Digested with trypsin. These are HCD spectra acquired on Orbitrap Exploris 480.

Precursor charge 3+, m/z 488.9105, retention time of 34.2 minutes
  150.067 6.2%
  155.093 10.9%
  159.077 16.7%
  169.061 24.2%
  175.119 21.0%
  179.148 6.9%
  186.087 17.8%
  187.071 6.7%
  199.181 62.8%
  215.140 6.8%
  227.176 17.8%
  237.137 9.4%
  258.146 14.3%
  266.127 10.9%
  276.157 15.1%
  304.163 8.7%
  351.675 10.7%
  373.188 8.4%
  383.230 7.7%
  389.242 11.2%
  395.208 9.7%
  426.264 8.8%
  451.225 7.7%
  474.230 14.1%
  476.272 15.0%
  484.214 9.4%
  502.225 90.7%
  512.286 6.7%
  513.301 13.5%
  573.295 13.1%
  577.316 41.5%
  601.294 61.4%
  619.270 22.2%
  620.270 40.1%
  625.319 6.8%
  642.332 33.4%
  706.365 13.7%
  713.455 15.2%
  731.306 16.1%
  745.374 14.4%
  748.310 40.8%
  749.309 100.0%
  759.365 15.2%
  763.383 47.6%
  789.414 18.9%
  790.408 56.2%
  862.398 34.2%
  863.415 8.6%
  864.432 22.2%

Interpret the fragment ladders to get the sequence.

The precursor at m/z 488.9105 with charge 3+ has a neutral mass of 1463.710 Da.

y series, read from the C-terminus, starting from water plus a proton (19.018):
y2 276.157: +257.139 = a gap consistent with E + K, or R + T
y3 389.242: +113.085 = L/I
y4 476.272: +87.030 = S
y5 577.316: +101.044 = T
y6 706.365: +129.049 = E
y7 763.383: +57.018 = G
y8 864.432: +101.049 = T
Final y -> MH+: 600.28 = an unresolved gap

From the N-terminus, the b series, with one proton (1.007) as its origin:
b(n) 373.188: +372.181 = an unresolved gap
b(n) 502.225: +129.037 = E
b(n) 601.294: +99.069 = V
b(n) 759.365: +158.071 = a gap consistent with A + S, or G + T

The steps fix <372.181>EVTGETSL<257.139>, where a mass stands for residues that they leave open. L is written for L/I.

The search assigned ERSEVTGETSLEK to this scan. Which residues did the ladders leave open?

372.181 Da is ERS, whose residues add up to 372.176.
257.139 Da is EK, whose residues add up to 257.138.
Peptide mass: 1463.710 Da (calculated).

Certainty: 0.99
Fragment matches:
mz,ion
258.146,y2-H2O
276.157,y2
351.675,b6^2
373.188,b3
389.242,y3
474.230,a4
476.272,y4
484.214,b4-H2O
502.225,b4
573.295,a5
577.316,y5
601.294,b5
706.365,y6
745.374,y7-H2O
759.365,b7
763.383,y7
864.432,y8